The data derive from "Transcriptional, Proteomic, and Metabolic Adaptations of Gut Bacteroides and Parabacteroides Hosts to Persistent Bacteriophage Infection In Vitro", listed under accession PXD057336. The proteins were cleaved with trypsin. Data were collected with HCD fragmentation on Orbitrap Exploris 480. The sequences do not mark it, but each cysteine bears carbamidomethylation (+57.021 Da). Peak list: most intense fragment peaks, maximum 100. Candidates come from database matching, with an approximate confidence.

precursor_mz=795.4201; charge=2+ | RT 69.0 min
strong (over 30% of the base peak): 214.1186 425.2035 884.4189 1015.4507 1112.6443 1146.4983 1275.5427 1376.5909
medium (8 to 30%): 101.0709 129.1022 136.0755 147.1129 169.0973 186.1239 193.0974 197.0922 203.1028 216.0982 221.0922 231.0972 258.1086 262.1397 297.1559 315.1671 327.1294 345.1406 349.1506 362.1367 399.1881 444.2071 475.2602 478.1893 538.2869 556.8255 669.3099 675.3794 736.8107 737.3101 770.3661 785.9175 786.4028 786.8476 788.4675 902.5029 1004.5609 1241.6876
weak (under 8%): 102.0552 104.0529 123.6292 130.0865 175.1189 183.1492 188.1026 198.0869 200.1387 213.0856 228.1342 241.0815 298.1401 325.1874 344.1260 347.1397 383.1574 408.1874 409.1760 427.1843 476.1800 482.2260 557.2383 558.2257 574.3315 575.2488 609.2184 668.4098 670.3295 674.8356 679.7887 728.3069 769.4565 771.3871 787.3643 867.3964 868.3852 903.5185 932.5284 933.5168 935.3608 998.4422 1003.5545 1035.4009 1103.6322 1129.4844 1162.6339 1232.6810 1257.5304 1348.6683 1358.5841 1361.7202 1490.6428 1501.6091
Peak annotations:
Q immonium: 101.0709
E immonium: 102.0552
Y immonium: 136.0755
y1: 175.1189
a2: 193.0974
b2: 221.0922
internal PIN: 325.1874
b3: 349.1506
y4: 475.2602
b4: 478.1893
y10++: 556.8255
b5-H2O: 557.2383
b5-NH3: 558.2257
y5: 574.3315
b5: 575.2488
y6: 675.3794
y7: 788.4675
y8: 902.5029
y10: 1112.6443
y11: 1241.6876
Leading candidate: GYQEPINLTVSNVR (99%)
Formula: C69H112N20O23
Cleavages seen: 10 of 13
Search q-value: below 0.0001
Measured neutral mass: 1588.826 Da
Residues whose order the peaks leave open: G1-Y2, S11-V13
Further peaks fit a co-eluting peptide: VNTEMMNTMIYDK/2 at m/z 795.35, with y1 147.1129, b2 214.1186, y2 262.1397, b3 315.1671, y3 425.2035, b4 444.2071, y4 538.2869, y7 884.4189, y9 1146.4983, y10 1275.5427, y11 1376.5909, y12 1490.6428